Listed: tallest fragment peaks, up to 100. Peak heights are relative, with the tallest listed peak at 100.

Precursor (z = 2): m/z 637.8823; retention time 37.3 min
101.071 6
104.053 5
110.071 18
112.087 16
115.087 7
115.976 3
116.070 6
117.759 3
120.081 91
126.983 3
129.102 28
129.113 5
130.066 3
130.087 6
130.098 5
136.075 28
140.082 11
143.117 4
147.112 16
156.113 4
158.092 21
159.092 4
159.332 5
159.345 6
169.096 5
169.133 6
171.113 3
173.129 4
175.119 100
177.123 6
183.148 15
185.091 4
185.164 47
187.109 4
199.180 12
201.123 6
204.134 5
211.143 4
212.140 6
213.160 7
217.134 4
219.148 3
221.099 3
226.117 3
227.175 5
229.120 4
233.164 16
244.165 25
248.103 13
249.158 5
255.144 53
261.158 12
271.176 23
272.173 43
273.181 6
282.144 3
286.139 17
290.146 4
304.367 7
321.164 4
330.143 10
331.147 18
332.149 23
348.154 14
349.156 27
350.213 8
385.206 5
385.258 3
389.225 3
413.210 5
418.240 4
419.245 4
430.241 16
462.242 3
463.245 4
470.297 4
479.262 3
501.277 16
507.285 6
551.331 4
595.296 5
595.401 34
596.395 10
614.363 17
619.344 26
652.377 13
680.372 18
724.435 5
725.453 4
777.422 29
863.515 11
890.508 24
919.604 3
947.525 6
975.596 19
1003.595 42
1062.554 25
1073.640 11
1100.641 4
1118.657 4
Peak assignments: 175.119 = y1 +R, 272.173 = y2 +P, 385.258 = y3 +L, 595.401 = y5 +PL, 724.435 = y6 +E, 185.091 = b2 +[Acetyl]-AA, 282.144 = b3 +P, 551.331 = b5 +LR, 680.372 = b6 +E, 777.422 = b7 +P, 890.508 = b8 +L, 1003.595 = b9 +L, 1100.641 = b10 +P, 158.092 = y1-NH3, 255.144 = y2-NH3, 863.515 = y7-NH3, 975.596 = y8-H2O, 1073.640 = y9-NH3, 652.377 = a6, 112.087 = Imm-R-NH3, 129.113 = Imm-R
Candidate: [Acetyl]-AAPLREPLLPR (confident, 99%)
Error: -0.5 ppm
Matched intensity: 36%
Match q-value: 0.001
Source protein: Transmembrane protein 147 (PCOR1329_LOCUS60598, A0ABN9VSQ0)
Position in protein: 2-12
Neutral mass: 1273.750 Da

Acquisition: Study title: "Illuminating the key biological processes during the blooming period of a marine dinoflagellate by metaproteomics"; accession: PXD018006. Sampled organism(s): Prorocentrum donghaiense. Enzyme: trypsin. Setup: Q Exactive HF, HCD.